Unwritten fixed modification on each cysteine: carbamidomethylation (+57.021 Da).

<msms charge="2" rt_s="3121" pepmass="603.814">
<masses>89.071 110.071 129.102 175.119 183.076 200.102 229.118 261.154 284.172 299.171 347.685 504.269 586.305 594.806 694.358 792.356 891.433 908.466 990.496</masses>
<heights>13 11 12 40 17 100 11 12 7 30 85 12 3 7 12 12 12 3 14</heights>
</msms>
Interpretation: AQVVDAYRER
Probability correct: 90%
Modified residues: none
Formula: C51H83N17O17
Theoretical neutral mass: 1205.6153 Da
Cleavages seen: 4 of 9
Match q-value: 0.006
Source protein: Transcription termination/antitermination protein NusA (nusA, Q88DV6)
Position in protein: 126-135
Order not fixed by the main ion series: A1-Q2, V4-D5, A6-E9
Fragment annotation: 175.119 y1, 183.076 b2-NH3, 200.102 b2, 299.171 b3, 347.685 y5(2+), 504.269 y8(2+), 594.806 prec-H2O(2+), 694.358 y5, 792.356 y6-NH3, 891.433 y7-NH3, 990.496 y8-NH3

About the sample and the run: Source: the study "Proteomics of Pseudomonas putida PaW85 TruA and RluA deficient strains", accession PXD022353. Organism of origin: Pseudomonas putida KT2440. Sample conditions: strain: PaW85 (KT2440 isogenic); material: whole cells; genotype: truA deletion; medium: M9 glucose + casamino acids; time: mid-log phase. Digested with trypsin. Spectra from LTQ Orbitrap XL.